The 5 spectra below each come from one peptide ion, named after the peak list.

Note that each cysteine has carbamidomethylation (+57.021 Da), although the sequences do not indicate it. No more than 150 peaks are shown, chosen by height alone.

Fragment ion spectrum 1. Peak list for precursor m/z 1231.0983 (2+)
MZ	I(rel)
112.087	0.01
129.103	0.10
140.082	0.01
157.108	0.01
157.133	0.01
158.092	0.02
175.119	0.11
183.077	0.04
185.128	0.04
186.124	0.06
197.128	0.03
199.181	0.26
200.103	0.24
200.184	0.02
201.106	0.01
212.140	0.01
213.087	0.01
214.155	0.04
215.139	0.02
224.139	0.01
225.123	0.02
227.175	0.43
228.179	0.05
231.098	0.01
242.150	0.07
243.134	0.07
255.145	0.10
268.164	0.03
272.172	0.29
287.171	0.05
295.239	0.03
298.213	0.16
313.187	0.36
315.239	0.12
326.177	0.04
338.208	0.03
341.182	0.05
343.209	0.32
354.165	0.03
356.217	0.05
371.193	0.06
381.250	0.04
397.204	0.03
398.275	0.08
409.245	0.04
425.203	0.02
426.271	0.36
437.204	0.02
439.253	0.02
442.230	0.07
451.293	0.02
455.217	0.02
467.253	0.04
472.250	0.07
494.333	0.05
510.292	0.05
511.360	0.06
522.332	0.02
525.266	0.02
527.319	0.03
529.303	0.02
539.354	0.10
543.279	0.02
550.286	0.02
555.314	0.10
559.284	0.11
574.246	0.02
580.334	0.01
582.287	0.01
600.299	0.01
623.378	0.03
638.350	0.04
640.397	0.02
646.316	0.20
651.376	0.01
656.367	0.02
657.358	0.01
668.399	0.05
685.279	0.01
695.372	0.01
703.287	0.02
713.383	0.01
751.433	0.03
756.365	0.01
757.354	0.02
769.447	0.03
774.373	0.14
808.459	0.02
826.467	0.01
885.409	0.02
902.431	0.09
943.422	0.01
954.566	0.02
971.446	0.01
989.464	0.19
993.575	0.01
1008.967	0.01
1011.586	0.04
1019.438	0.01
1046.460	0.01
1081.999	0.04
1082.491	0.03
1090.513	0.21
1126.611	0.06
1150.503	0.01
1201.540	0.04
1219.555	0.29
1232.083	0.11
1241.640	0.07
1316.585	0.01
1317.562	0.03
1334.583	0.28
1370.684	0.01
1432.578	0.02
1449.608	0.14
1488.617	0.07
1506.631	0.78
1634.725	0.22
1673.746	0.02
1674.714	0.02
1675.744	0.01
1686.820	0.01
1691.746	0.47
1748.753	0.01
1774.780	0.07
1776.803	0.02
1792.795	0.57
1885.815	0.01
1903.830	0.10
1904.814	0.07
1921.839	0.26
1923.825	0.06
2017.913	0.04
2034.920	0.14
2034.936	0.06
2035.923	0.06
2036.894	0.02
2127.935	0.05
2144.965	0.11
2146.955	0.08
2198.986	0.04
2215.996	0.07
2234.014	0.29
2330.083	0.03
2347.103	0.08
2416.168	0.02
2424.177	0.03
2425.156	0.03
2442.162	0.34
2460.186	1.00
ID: ILAQLETGKGDDETSQQSSEAPR isolated at M+1, 0.99
Backbone bonds with an ion: 22 of 22
Order not shown by the fragments: none
Peak annotations: 112.087 is Imm-R-NH3 | 157.108 is y1-H2O | 157.133 is LA-CO internal | 158.092 is y1-NH3 | 175.119 is y1 | 185.128 is LA internal | 186.124 is GK internal | 199.181 is a2 | 200.103 is AQ internal | 200.184 is a2 M+1 | 201.106 is AQ internal M+1 | 213.087 is ET-H2O internal | 214.155 is QL-CO internal | 215.139 is LE-CO internal | 225.123 is LE-H2O internal | 227.175 is b2 | 228.179 is b2 M+1 | 231.098 is ET internal | 242.150 is QL internal | 243.134 is LE internal | 255.145 is y2-NH3 | 272.172 is y2 | 287.171 is TGK internal | 298.213 is b3 | 313.187 is LAQ internal | 343.209 is y3 | 371.193 is QLE internal | 398.275 is a4 | 409.245 is b4-NH3 | 426.271 is b4 | 442.230 is AQLE internal | 472.250 is y4 | 511.360 is a5 | 522.332 is b5-NH3 | 539.354 is b5 | 559.284 is y5 | 646.316 is y6 | 651.376 is b6-NH3 | 668.399 is b6 | 751.433 is b7-H2O | 756.365 is y7-H2O | 757.354 is y7-NH3 | 769.447 is b7 | 774.373 is y7 | 808.459 is b8-H2O | 826.467 is b8 | 885.409 is y8-NH3 | 902.431 is y8 | 954.566 is b9 | 971.446 is y9-H2O | 989.464 is y9 | 993.575 is b10-H2O | 1008.967 is y19-H2O++ | 1011.586 is b10 | 1081.999 is y20++ | 1090.513 is y10 | 1126.611 is b11 | 1201.540 is y11-H2O | 1219.555 is y11 | 1241.640 is b12 | 1317.562 is y12-NH3 | 1334.583 is y12 | 1370.684 is b13 | 1432.578 is y13-NH3 | 1449.608 is y13 | 1488.617 is y14-H2O | 1506.631 is y14 | 1634.725 is y15 | 1673.746 is y16-H2O | 1674.714 is y16-NH3 | 1686.820 is b16 | 1691.746 is y16 | 1774.780 is y17-H2O | 1792.795 is y17 | 1903.830 is y18-H2O | 1921.839 is y18 | 2034.920 is y19 | 2035.923 is y19 M+1 | 2144.965 is y20-H2O | 2215.996 is y21-H2O | 2234.014 is y21 | 2330.083 is y22-NH3 | 2347.103 is y22 | 2460.186 is p

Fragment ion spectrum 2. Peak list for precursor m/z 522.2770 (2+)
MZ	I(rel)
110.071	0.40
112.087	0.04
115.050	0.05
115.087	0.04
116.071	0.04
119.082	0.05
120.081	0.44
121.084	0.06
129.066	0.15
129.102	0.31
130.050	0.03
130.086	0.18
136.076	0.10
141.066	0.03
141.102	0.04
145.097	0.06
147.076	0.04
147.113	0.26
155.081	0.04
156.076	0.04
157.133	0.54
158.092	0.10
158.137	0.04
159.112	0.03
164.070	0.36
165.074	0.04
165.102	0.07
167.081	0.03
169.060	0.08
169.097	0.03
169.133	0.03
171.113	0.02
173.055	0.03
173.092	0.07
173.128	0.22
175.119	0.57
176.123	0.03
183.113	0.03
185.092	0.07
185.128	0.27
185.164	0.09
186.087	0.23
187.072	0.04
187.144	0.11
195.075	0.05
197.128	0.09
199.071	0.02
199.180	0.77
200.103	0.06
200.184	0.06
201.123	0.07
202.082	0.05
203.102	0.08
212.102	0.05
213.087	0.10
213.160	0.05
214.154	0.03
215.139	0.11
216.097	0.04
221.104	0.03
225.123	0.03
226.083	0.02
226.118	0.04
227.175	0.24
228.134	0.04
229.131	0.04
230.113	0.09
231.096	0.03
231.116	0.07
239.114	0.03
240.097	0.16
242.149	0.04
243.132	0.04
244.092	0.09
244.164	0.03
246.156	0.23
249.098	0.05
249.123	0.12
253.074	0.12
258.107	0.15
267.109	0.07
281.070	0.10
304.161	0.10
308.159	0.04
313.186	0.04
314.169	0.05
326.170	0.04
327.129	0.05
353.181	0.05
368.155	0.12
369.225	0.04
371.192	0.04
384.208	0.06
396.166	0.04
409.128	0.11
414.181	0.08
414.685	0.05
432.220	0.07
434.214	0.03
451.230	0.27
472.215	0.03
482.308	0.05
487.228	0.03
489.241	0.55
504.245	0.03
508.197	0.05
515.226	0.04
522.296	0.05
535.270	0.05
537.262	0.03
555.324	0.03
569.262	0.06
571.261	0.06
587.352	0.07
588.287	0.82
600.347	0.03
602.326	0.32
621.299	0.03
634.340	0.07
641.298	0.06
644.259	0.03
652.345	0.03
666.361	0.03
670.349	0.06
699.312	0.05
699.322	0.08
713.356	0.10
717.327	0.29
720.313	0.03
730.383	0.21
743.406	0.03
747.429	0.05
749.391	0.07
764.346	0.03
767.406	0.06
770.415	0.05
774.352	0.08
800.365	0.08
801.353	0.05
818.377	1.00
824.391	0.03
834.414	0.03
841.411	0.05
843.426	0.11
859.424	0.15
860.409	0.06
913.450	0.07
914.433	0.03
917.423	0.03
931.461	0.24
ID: ALEQLGGEAR, 0.99
Backbone bonds with an ion: 7 of 9
Order not shown by the fragments: A1-L2, G7-E8
Peak annotations: 112.087 is Imm-R-NH3 | 157.133 is a2 | 158.092 is y1-NH3 | 158.137 is a2 M+1 | 175.119 is y1 | 176.123 is y1 M+1 | 185.128 is b2 | 226.083 is GGE-H2O internal | 228.134 is LGG internal | 229.131 is y2-NH3 | 240.097 is GEA-H2O internal | 244.092 is GGE internal | 246.156 is y2 | 258.107 is GEA internal | 314.169 is b3 | 353.181 is LEQ-H2O internal | 371.192 is LEQ internal | 432.220 is y4 | 472.215 is y5-NH3 | 489.241 is y5 | 602.326 is y6 | 713.356 is y7-NH3 | 730.383 is y7 | 841.411 is y8-H2O | 859.424 is y8

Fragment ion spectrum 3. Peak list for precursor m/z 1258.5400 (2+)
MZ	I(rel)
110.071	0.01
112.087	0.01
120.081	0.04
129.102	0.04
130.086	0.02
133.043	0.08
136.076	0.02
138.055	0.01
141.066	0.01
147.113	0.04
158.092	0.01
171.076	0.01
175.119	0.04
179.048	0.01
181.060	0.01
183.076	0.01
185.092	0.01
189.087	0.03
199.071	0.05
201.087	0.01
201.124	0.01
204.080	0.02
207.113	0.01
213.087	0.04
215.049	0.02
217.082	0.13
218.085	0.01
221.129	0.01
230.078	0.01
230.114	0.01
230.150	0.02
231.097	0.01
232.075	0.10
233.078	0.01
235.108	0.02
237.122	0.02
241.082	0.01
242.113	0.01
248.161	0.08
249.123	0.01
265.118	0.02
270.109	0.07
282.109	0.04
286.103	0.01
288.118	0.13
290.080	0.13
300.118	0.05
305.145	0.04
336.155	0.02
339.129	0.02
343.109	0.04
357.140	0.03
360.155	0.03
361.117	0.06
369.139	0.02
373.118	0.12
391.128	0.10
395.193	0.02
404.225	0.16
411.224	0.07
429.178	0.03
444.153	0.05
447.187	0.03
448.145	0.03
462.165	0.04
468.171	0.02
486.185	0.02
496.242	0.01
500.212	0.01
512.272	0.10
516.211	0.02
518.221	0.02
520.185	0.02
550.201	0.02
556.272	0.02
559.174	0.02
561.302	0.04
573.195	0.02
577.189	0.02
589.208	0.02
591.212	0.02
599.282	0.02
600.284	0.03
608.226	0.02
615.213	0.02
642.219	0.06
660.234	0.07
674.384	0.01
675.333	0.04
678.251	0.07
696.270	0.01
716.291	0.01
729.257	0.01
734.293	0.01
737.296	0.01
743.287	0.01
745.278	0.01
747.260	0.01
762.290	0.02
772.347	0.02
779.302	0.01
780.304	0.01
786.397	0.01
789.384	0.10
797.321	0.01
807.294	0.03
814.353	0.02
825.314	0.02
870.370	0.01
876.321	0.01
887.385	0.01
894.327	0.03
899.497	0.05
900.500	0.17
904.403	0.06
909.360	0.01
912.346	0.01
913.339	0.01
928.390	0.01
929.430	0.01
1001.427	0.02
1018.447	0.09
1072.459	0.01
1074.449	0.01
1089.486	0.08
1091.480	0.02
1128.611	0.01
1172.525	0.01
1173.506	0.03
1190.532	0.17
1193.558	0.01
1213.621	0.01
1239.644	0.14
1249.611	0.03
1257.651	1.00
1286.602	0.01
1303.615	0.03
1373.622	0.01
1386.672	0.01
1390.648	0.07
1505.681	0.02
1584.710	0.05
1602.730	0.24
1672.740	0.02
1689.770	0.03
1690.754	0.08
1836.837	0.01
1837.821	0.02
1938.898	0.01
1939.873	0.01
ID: SEACETFSPDSITANDNYTYTK isolated at M+2, 0.99
Backbone bonds with an ion: 20 of 21
Order not shown by the fragments: S1-E2
Peak annotations: 120.081 is Imm-F | 129.102 is y1-H2O | 130.086 is y1-NH3 | 133.043 is Imm-C(cam) | 136.076 is Imm-Y | 147.113 is y1 | 183.076 is EA-H2O internal | 185.092 is SP internal | 189.087 is a2 | 199.071 is b2-H2O | 201.087 is EA internal | 201.124 is SI internal | 204.080 is AC-CO internal | 207.113 is FS-CO internal | 213.087 is PD internal | 217.082 is b2 | 218.085 is b2 M+1 | 221.129 is TF-CO internal | 230.078 is ND internal | 230.150 is y2-H2O | 231.097 is ET internal | 232.075 is AC internal | 233.078 is AC internal M+1 | 235.108 is FS internal | 237.122 is YT-CO internal | 248.161 is y2 | 249.123 is TF internal | 265.118 is YT internal | 270.109 is b3-H2O | 282.109 is SPD-H2O internal | 288.118 is b3 | 290.080 is CE internal | 300.118 is SPD internal | 336.155 is TFS internal | 343.109 is EAC-H2O internal | 361.117 is EAC internal | 373.118 is CET-H2O internal | 391.128 is CET internal | 411.224 is y3 | 447.187 is FSPD internal | 448.145 is b4 | 462.165 is ACET internal | 512.272 is y4 | 577.189 is b5 | 660.234 is b6-H2O | 675.333 is y5 | 772.347 is y6-NH3 | 789.384 is y6 | 807.294 is b7-H2O | 825.314 is b7 | 887.385 is y7-NH3 | 894.327 is b8-H2O | 904.403 is y7 | 912.346 is b8 | 1001.427 is y8-NH3 | 1018.447 is y8 | 1072.459 is y9-NH3 | 1089.486 is y9 | 1172.525 is y10-H2O | 1173.506 is y10-NH3 | 1190.532 is y10 | 1286.602 is y11-NH3 | 1303.615 is y11 | 1373.622 is y12-NH3 | 1390.648 is y12 | 1505.681 is y13 | 1584.710 is y14-H2O | 1602.730 is y14 | 1672.740 is y15-NH3 | 1689.770 is y15 | 1836.837 is y16

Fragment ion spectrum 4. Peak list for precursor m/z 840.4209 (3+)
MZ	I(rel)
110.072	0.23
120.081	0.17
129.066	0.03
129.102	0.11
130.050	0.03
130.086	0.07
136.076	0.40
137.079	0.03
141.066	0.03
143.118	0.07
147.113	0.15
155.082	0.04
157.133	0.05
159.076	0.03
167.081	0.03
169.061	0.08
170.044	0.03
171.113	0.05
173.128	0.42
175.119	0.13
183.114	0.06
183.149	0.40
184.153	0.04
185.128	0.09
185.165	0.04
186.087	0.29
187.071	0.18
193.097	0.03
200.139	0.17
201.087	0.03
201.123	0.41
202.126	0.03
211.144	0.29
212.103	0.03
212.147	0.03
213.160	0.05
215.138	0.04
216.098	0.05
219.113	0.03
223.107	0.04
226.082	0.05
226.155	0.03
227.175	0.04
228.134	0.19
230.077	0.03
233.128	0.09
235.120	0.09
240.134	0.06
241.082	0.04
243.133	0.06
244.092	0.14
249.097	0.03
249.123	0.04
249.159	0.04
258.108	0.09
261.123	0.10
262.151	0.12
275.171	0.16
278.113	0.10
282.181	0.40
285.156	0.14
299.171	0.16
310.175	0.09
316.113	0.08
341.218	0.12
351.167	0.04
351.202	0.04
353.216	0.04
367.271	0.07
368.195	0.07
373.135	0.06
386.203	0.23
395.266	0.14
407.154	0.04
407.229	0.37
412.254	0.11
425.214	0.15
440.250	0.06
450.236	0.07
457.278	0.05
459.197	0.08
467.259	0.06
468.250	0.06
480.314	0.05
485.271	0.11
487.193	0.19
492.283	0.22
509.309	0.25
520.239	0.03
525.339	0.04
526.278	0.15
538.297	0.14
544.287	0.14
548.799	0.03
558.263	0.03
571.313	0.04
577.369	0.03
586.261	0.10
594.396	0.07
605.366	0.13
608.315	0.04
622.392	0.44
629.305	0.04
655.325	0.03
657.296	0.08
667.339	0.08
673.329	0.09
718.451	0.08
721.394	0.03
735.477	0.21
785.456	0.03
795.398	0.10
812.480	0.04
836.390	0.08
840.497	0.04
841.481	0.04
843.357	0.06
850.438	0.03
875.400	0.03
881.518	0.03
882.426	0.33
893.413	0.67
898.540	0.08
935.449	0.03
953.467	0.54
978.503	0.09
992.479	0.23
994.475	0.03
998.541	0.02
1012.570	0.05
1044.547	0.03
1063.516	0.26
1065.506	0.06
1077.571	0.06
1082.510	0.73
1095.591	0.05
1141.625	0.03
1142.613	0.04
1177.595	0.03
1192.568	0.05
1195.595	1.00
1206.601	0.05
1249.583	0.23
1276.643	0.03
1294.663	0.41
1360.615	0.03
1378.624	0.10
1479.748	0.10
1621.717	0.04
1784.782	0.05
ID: PLALNILYNEEGEAVGYEHPYK, 0.99
Backbone bonds with an ion: 20 of 21
Order not shown by the fragments: P1-L2
Peak annotations: 110.072 is Imm-H | 129.102 is y1-H2O | 130.086 is y1-NH3 | 136.076 is Imm-Y | 137.079 is Imm-Y M+1 | 147.113 is y1 | 183.149 is a2 | 184.153 is a2 M+1 | 211.144 is b2 | 212.147 is b2 M+1 | 228.134 is AVG internal | 258.108 is GEA internal | 282.181 is b3 | 299.171 is ALN internal | 310.175 is y2 | 316.113 is EEG internal | 341.218 is LNI internal | 367.271 is a4 | 373.135 is NEE internal | 395.266 is b4 | 407.154 is YNE internal | 407.229 is y3 | 412.254 is LALN internal | 487.193 is GYEH internal | 492.283 is b5-NH3 | 509.309 is b5 | 520.239 is LYNE internal | 526.278 is y4-H2O | 544.287 is y4 | 594.396 is a6 | 605.366 is b6-NH3 | 622.392 is b6 | 655.325 is y5-H2O | 673.329 is y5 | 718.451 is b7-NH3 | 735.477 is b7 | 836.390 is y6 | 875.400 is y7-H2O | 881.518 is b8-NH3 | 893.413 is y7 | 898.540 is b8 | 992.479 is y8 | 1012.570 is b9 | 1063.516 is y9 | 1141.625 is b10 | 1192.568 is y10 | 1249.583 is y11 | 1360.615 is y12-H2O | 1378.624 is y12 | 1621.717 is y14 | 1784.782 is y15

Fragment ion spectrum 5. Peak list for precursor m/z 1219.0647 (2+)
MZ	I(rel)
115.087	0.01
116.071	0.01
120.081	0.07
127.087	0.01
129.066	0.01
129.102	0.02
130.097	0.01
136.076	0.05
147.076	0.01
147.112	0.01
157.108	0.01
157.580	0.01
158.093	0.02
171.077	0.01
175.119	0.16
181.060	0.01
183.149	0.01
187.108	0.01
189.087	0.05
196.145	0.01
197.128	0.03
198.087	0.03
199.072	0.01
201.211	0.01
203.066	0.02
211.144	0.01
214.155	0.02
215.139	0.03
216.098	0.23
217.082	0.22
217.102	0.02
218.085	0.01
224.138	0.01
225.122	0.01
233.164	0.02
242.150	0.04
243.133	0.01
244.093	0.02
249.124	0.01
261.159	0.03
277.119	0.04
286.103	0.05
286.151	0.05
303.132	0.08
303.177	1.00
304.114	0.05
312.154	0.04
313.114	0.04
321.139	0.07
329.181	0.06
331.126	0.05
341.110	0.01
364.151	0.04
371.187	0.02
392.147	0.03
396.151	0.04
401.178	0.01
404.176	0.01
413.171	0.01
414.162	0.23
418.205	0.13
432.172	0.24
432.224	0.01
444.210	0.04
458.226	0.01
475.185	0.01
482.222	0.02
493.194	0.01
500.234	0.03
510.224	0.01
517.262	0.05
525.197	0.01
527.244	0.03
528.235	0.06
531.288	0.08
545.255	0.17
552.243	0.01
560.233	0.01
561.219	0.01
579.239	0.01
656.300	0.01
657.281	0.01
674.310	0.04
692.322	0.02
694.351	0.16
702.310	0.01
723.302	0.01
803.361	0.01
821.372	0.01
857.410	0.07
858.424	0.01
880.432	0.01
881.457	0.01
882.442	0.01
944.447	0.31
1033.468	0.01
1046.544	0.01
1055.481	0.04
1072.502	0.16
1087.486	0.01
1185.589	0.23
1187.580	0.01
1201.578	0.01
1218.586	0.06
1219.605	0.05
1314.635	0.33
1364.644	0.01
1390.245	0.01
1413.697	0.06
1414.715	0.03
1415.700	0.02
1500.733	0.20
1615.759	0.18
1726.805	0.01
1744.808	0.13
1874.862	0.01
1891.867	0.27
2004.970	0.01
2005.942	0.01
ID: TDSQIFEDSVELQSYYIDQR isolated at M+1, 0.99
Backbone bonds with an ion: 18 of 19
Order not shown by the fragments: T1-D2
Peak annotations: 120.081 is Imm-F | 136.076 is Imm-Y | 157.108 is y1-H2O | 158.093 is y1-NH3 | 175.119 is y1 | 187.108 is SV internal | 189.087 is a2 | 198.087 is SQ-H2O internal | 199.072 is b2-H2O | 203.066 is DS internal | 214.155 is QI-CO internal | 215.139 is EL-CO internal | 216.098 is SQ internal | 217.082 is b2 | 217.102 is SQ internal M+1 | 218.085 is b2 M+1 | 225.122 is EL-H2O internal | 233.164 is IF-CO internal | 242.150 is QI internal | 243.133 is EL internal | 244.093 is DQ internal | 249.124 is FE-CO internal | 261.159 is IF internal | 277.119 is FE internal | 286.103 is b3-H2O | 286.151 is y2-NH3 | 303.177 is y2 | 304.114 is b3 | 313.114 is DSQ-H2O internal | 329.181 is SQI internal | 331.126 is DSQ internal | 392.147 is FED internal | 401.178 is y3-NH3 | 404.176 is a4 | 414.162 is b4-H2O | 418.205 is y3 | 432.172 is b4 | 444.210 is DSQI internal | 458.226 is ELQS internal | 517.262 is a5 | 527.244 is b5-H2O | 528.235 is b5-NH3 | 531.288 is y4 | 545.255 is b5 | 674.310 is b6-H2O | 692.322 is b6 | 694.351 is y5 | 803.361 is b7-H2O | 821.372 is b7 | 857.410 is y6 | 944.447 is y7 | 1055.481 is y8-NH3 | 1072.502 is y8 | 1185.589 is y9 | 1314.635 is y10 | 1413.697 is y11 | 1500.733 is y12 | 1615.759 is y13 | 1726.805 is y14-H2O | 1744.808 is y14 | 1874.862 is y15-NH3 | 1891.867 is y15 | 2004.970 is y16

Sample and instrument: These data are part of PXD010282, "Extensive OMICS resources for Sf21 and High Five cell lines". Organisms in this study: Spodoptera frugiperda and Trichoplusia ni. Proteolysis: trypsin. Multiply charged fragments may be listed at their singly charged m/z, since the data were charge-deconvoluted.